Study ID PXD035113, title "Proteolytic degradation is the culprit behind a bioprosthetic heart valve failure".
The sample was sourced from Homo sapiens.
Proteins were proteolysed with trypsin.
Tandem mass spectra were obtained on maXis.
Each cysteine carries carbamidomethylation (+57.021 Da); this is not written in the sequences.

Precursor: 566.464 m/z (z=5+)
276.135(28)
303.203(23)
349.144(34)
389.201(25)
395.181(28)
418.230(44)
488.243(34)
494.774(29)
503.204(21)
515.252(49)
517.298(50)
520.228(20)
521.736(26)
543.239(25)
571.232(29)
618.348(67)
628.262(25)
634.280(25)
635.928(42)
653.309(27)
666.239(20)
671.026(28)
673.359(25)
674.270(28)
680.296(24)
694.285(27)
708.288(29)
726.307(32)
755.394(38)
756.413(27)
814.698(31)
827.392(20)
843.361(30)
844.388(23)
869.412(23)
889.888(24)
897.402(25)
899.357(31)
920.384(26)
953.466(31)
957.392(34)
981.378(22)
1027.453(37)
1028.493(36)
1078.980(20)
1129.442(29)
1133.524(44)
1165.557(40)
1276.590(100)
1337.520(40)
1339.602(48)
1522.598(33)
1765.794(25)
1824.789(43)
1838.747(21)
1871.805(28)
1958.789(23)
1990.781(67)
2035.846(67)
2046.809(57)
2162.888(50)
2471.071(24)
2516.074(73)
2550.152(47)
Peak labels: 303.20 y3, 418.23 y4, 517.30 y5, 618.35 y6, 755.39 y7, 1028.49 y10, 1165.56 y11, 827.39 y16^2, 1871.81 y17, 673.36 b5, 953.47 y9-H2O, 1276.59 y12-H2O, 2550.15 y22-H2O, 503.20 internal-FHW(diox)
Best candidate: LFQFHFHW(diox)GSTNEHGSEHTVDGVK, 30%; else none of these, 70%
Measured neutral mass: 2827.284 Da